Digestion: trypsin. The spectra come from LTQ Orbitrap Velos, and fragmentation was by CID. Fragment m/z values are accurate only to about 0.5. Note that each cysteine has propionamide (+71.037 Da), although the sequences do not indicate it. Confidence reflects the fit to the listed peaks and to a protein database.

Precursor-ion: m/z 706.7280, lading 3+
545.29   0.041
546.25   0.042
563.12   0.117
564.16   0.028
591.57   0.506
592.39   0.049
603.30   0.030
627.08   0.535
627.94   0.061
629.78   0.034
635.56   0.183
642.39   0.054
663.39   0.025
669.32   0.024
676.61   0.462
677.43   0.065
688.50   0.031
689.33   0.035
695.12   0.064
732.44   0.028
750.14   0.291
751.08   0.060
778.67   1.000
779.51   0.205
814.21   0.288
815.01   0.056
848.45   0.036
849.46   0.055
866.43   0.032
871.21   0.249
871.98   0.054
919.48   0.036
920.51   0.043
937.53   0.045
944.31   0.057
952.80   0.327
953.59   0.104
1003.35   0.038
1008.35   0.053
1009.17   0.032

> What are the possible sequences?
LTYNAGFVAGPNLSIKPTVR
ID confidence: very strong
Close rivals: -

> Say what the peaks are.
b5-H2O (545.29), y10++ or b5 (563.12), y11++ (591.57), y12++ (627.08), y18+++ (635.56), y13++ (676.61), y14++ (750.14), y15++ (778.67), y16++ (814.21), b8-H2O (848.45), b8-NH3 (849.46), b8 (866.43), y17++ (871.21), b9-H2O (919.48), b9 (937.53), y18++ (952.80)